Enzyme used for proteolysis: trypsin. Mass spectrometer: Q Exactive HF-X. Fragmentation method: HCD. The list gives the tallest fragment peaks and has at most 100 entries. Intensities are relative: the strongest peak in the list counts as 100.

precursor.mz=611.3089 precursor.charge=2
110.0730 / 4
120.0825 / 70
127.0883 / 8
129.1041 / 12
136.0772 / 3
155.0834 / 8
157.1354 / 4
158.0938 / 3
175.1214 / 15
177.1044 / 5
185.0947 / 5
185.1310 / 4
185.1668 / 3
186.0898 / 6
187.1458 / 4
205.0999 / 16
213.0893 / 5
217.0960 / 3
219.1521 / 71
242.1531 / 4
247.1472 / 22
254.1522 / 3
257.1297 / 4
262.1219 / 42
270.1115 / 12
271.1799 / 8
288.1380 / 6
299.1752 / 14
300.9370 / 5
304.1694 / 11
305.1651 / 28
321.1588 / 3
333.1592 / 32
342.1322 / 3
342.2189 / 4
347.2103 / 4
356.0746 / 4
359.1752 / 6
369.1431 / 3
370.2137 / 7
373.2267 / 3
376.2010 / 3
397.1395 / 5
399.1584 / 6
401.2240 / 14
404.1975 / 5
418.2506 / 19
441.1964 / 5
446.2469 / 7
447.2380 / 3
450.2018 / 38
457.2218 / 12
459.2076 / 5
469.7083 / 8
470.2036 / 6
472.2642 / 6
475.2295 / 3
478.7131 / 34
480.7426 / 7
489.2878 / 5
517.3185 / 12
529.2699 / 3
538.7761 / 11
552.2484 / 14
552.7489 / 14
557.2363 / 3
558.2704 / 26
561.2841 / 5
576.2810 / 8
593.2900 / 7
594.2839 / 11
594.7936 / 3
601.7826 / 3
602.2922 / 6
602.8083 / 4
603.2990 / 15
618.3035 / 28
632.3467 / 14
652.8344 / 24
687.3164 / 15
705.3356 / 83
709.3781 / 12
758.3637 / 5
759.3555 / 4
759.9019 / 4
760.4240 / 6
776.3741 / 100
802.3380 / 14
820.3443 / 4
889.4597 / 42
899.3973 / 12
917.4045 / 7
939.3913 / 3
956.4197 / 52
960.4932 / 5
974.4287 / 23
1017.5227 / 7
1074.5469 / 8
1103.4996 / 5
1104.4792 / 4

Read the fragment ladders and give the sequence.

The precursor, m/z 611.3089 with charge state 2+, has neutral mass 1220.603 Da.

y series, read from the C-terminus, beginning at water plus a proton (19.018):
y1 175.1214: +156.1036 = R
y? 447.2380: +272.1166 = an unresolved gap
y? 561.2841: +114.0461 = N
y? 618.3035: +57.0194 = G
y? 705.3356: +87.0321 = S
y? 776.3741: +71.0385 = A
y? 889.4597: +113.0856 = L/I
y? 960.4932: +71.0335 = A
y? 1017.5227: +57.0295 = G
y? 1074.5469: +57.0242 = G
The gap from the last y ion to the whole peptide (MH+) is 147.06, which corresponds to F

The b-ion series, read from the N-terminus, with a start of 1.007 (one proton):
b2 205.0999: +204.0926 = possibly F + G
b3 262.1219: +57.0220 = G
b4 333.1592: +71.0373 = A
b5 446.2469: +113.0877 = L/I

Putting the steps together: FGGALASGN{272.1166}R. This is not a full sequence. Each L may be isoleucine.

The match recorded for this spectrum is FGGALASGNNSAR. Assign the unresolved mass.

The gap of 272.1166 is NSA, calculated 272.112.
The peptide's calculated mass is 1220.590 Da.

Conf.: secure, 99%
Peak labels: 120.0825: immonium F, 158.0938: y_1-NH3, 175.1214: y_1, 177.1044: a_2, 186.0898: int. GGA, 205.0999: b_2, 242.1531: int. GAL, 262.1219: b_3, 299.1752: int. GGAL, 305.1651: a_4, 333.1592: b_4, 418.2506: a_5, 446.2469: b_5, 447.2380: y_4, 561.2841: y_5, 618.3035: y_6, 687.3164: y_7-H2O, 705.3356: y_7, 758.3637: y_8-H2O, 759.3555: y_8-NH3, 776.3741: y_8, 889.4597: y_9, 960.4932: y_10, 1017.5227: y_11, 1074.5469: y_12